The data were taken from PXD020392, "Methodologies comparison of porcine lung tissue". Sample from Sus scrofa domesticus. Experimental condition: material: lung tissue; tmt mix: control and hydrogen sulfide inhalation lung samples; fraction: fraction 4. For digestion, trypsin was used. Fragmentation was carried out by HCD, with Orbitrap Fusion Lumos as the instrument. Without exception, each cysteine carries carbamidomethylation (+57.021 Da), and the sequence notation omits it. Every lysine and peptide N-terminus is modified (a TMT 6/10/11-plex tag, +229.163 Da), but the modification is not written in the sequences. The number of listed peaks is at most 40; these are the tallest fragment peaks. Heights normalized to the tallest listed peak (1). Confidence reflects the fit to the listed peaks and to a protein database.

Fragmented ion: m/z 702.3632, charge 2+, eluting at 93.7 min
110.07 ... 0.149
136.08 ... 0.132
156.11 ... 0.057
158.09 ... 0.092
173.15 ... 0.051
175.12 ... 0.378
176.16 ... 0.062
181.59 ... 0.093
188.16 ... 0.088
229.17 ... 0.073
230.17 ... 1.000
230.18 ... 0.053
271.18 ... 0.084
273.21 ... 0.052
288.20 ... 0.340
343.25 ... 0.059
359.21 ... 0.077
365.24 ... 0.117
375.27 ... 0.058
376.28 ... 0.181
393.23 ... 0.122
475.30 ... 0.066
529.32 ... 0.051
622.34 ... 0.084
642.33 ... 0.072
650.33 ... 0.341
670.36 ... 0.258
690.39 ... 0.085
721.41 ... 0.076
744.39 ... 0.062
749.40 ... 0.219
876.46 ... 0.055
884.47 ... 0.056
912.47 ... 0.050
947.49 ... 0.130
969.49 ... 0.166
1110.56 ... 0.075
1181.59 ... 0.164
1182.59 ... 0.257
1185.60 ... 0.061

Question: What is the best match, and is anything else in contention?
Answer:
- YAGEVYGM[+15.9949]IR	0.99

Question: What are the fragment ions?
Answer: imm Y = 136.08; y1-NH3 = 158.09; y1 = 175.12; tag ion = 230.17; y2-NH3 = 271.18; y2 = 288.20; a1 = 365.24; b1 = 393.23; a4 = 622.34; b4 = 650.33; parent-CH4SO++ = 670.36; y6-CH4SO = 690.39; a5 = 721.41; b5 = 749.40; y8-CH4SO = 876.46; a6 = 884.47; b6 = 912.47; y9-CH4SO = 947.49; b7 = 969.49

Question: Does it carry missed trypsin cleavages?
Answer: No site was missed.

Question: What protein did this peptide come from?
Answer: Phosphatidylinositol 4-kinase alpha (A0A480YY06), residues 1147 to 1156; number of other genes with the same peptide: 8.